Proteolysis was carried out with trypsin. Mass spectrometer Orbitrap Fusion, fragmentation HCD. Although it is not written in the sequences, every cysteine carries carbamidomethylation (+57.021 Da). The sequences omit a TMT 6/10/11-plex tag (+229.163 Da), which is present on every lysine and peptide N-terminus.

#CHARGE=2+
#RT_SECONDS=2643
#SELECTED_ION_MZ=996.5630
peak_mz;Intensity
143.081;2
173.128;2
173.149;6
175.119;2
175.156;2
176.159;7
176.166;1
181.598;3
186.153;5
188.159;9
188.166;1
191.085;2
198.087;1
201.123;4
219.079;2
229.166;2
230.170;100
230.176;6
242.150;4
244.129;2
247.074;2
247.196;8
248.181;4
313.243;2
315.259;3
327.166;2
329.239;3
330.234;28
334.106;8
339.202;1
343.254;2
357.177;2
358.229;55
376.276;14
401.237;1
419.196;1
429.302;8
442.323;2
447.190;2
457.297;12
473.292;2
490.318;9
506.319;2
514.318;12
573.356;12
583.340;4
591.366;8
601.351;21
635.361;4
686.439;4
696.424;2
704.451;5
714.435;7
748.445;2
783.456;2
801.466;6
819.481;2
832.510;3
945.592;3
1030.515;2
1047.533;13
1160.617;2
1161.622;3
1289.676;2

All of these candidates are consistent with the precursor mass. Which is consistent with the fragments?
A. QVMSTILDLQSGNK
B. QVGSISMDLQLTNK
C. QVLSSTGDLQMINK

B

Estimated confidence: confident, 99%
Peak annotations:
230.170  whole tag
358.229  b1+
330.234  a1+
601.351  b4+
376.276  y1+
1047.533  b8+
514.318  b3+
457.297  b2+
573.356  y3-H2O+
490.318  y2+
591.366  y3+
334.106  int SMD
429.302  a2+
714.435  b5+
801.466  b6+
704.451  y4+
686.439  y4-H2O+
201.123  int SI
583.340  b4-H2O+
242.150  int LQ
945.592  y6+
1161.622  b9+ M+1
832.510  y5+
473.292  y2-NH3+
1030.515  b8-NH3+
783.456  b6-H2O+
447.190  int ISMD
1160.617  b9+
191.085  int SM-CO
173.128  int SI-CO
247.074  int MD
357.177  int DLQ
696.424  b5-H2O+
244.129  int VGS
219.079  int SM
419.196  int SISM